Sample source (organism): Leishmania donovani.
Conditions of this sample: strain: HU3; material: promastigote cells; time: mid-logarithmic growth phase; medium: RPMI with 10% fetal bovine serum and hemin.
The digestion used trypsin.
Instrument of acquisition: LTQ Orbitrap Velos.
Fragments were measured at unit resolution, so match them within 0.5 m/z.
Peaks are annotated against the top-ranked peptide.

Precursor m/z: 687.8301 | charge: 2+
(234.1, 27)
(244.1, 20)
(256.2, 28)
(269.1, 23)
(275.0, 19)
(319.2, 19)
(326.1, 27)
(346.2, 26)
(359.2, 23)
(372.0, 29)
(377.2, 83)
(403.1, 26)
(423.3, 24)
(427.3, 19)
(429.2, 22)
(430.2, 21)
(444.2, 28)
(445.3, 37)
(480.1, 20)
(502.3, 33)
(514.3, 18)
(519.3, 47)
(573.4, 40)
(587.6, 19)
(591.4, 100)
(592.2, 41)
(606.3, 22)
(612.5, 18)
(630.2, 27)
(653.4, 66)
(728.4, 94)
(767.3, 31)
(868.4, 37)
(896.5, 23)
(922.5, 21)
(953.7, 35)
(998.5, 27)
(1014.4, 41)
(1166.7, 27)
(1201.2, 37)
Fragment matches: 377.2 = y3 +SDR | 591.4 = y5 +TI | 728.4 = y6 +H | 1014.4 = y9 +TNA | 998.5 = b9 | 359.2 = y3-H2O | 244.1 = b2-H2O | 444.2 = b4-H2O | 630.2 = b6-NH3 | 767.3 = b7-NH3 | 234.1 = a2 | 592.2 = y5+i
Candidate sequences:
1) C[Carbamidomethyl]TVTNAHTISDR (prob. 0.90)
Molecular formula: C54H91N19O21S
Calculated mass: 1373.6358 Da
Mass error: +7.2 ppm
Cleavages seen: 4 of 11
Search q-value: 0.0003
Observed mass: 1373.646 Da
Residues the ladder does not order: C1-V3, T4-A6, T8-I9, S10-R12